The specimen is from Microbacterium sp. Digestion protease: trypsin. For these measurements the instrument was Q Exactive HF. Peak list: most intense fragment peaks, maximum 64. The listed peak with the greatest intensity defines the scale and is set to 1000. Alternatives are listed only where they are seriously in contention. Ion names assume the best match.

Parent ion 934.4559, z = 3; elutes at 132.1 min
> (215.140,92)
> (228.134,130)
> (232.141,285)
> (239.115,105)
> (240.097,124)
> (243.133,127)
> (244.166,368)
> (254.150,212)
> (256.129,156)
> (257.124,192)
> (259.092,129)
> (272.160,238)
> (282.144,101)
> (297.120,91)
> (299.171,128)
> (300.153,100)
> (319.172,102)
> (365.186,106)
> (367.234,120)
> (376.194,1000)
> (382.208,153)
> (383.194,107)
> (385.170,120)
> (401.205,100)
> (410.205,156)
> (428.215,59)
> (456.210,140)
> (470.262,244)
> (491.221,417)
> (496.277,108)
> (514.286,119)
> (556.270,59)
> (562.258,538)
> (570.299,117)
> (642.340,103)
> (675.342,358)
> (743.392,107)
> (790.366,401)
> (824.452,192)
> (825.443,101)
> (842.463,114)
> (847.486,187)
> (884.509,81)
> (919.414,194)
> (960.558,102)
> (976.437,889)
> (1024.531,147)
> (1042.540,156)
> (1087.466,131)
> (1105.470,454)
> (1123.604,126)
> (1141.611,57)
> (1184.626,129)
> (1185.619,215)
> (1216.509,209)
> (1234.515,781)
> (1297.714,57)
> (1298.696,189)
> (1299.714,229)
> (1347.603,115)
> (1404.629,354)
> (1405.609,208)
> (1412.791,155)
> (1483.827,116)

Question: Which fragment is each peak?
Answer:
y2	232.141
y3	319.172
y4	376.194
y5	491.221
y6	562.258
y7	675.342
y8	790.366
y9	919.414
y10	976.437
y11	1105.470
y12	1234.515
y13	1347.603
y14	1404.629
b3	272.160
b5	514.286
b6	642.340
b7	743.392
b8	842.463
b10	1042.540
b11	1141.611
y11-H2O	1087.466
y12-H2O	1216.509
b3-H2O	254.150
b4-H2O	367.234
b5-H2O	496.277
b8-H2O	824.452
b8-NH3	825.443
b10-H2O	1024.531
b11-H2O	1123.604
a3	244.166
internal LT	215.140
internal VQ	228.134
internal LE	243.133
internal QQ	257.124
internal EE	259.092
internal VEA-H2O	282.144
internal AVQ	299.171
internal VEA	300.153
internal TVEA	401.205
internal EAVQ	428.215

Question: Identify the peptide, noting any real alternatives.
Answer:
* GLTLEQTVEAVQQGIEEGEDLADGSGR [0.99]
Apparently also in the isolation window: SPAEALLDSVLDALPEPK/2 at m/z 933.00, with b3 256.129, b4 385.170, b5 456.210, y4 470.262